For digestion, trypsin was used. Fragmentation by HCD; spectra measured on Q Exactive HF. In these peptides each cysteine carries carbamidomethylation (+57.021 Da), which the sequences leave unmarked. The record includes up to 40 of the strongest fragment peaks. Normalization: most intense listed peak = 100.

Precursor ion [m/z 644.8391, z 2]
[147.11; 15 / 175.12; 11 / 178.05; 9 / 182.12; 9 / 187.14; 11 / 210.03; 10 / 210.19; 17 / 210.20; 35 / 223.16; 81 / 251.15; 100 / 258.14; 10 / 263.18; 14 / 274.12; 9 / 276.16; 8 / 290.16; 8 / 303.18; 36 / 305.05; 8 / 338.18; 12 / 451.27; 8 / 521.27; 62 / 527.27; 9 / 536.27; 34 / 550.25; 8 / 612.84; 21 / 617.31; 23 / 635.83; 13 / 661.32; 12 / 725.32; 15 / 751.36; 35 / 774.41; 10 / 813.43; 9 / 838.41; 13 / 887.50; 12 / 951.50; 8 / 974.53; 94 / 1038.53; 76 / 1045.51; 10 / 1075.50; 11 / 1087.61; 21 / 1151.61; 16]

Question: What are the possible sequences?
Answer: HLSLLTTM(ox)SNR 99%

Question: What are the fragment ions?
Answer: [(175.12, "y1"), (223.16, "a2"), (251.15, "b2"), (338.18, "b3"), (451.27, "b4"), (612.84, "prec-CH4SO^2"), (635.83, "prec-H2O^2"), (661.32, "y6-CH4SO"), (725.32, "y6"), (774.41, "y7-CH4SO"), (838.41, "y7"), (887.50, "y8-CH4SO"), (951.50, "y8"), (974.53, "y9-CH4SO"), (1038.53, "y9"), (1087.61, "y10-CH4SO"), (1151.61, "y10")]

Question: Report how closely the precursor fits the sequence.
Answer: Error +2.4 ppm vs. calculated m/z 644.8375.

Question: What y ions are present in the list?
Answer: y1, y6, y7, y8, y9 and y10.

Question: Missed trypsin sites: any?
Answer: The peptide contains none.

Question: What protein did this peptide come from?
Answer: Vitamin D-binding protein (Gc, P21614), residues 208 to 218.